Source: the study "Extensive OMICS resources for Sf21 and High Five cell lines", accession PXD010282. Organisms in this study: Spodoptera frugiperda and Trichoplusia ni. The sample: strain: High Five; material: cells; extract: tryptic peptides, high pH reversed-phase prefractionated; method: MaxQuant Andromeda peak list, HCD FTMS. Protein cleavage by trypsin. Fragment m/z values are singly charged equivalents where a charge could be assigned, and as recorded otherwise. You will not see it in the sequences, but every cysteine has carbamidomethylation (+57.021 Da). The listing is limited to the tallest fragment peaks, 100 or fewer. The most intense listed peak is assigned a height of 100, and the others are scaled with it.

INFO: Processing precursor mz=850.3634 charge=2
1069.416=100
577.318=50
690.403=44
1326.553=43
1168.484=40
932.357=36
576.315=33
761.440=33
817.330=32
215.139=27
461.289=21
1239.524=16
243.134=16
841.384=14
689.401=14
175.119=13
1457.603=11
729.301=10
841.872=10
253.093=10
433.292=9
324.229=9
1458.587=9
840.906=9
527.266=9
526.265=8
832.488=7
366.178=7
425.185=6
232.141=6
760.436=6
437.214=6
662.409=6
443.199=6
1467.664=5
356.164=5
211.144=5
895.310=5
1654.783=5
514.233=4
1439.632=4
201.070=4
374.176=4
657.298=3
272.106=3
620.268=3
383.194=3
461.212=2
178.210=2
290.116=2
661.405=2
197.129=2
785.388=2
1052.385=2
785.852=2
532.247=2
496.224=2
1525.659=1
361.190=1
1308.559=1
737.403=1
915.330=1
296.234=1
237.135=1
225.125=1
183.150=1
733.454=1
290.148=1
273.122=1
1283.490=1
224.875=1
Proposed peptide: EIMSAVHDCGYFDR
Reliability: secure
Modified residues: only the fixed ones
Chemical formula: C72H106N20O24S2
Precursor error: -0.5 ppm
Matched intensity: 53%
Source protein: Caprin homolog (LOC113508429, A0A7E5X247)
Location: 208-221
Precursor neutral mass: 1698.712 Da
Residues the ladder does not order: G10-Y11
Peak assignments:
  175.119 y1
  290.148 y2
  437.214 y3
  657.298 y5
  817.330 y6
  932.357 y7
  1069.416 y8
  1168.484 y9
  1239.524 y10
  620.268 y10^2+
  1326.553 y11
  1457.603 y12
  729.301 y12^2+
  785.852 y13^2+
  243.134 b2
  374.176 b3
  461.212 b4
  532.247 b5
  273.122 y2-NH3
  915.330 y7-NH3
  1052.385 y8-NH3
  1308.559 y11-H2O
  225.125 b2-H2O
  356.164 b3-H2O
  443.199 b4-H2O
  514.233 b5-H2O
  215.139 a2
  237.135 int(VH)
  253.093 int(HD)
  272.106 int(MSA-H2O)
  290.116 int(MSA)